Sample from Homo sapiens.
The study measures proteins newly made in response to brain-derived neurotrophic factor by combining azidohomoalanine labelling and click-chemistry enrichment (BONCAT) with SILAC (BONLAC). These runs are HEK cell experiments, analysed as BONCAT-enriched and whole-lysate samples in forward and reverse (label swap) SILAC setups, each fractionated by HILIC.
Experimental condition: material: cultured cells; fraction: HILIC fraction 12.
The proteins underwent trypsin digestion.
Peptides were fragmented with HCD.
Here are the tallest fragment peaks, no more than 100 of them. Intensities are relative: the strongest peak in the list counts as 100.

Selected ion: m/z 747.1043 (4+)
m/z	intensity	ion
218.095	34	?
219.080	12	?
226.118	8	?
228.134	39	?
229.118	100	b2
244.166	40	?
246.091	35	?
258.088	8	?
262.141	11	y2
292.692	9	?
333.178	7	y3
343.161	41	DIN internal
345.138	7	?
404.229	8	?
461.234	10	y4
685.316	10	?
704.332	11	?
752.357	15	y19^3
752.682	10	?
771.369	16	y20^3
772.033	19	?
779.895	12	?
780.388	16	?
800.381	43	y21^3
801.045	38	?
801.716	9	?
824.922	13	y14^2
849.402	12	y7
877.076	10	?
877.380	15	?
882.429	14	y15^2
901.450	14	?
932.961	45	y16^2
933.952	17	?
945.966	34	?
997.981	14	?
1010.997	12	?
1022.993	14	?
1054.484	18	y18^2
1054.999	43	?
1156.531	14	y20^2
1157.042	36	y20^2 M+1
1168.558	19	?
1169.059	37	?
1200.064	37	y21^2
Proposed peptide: IDINMSGFNETDDLKRAESM[Oxidation]LQQADK
Reliability: highly likely, 90%
Not ruled out: nothing close
Theoretical neutral mass: 2984.3856 Da; Explained intensity: 44%; Cleavages seen: 12 of 25; Source protein: Plastin-3 (PLS3, P13797); Species: Homo sapiens; Measured neutral mass: 2984.388 Da; Stretches of unproven order: I1-D2, I3-M5, N9-E10, D13-S19, M20-Q22, D25-K26